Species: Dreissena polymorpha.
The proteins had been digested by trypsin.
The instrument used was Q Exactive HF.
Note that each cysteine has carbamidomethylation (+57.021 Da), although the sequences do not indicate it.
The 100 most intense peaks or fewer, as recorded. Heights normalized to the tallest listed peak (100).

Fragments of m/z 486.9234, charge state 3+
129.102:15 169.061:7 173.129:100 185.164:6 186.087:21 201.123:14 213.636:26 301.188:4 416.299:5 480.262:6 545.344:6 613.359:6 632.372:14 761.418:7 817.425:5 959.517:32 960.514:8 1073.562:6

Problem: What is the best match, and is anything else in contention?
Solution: SLGQNPTESEIRK
Match probability: 0.99

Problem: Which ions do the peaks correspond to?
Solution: 129.102 y1-H2O, 173.129 a2, 186.087 int GQ, 201.123 b2, 416.299 y3, 480.262 y8++, 545.344 y4, 632.372 y5, 761.418 y6, 959.517 y8, 960.514 y8 isotope, 1073.562 y9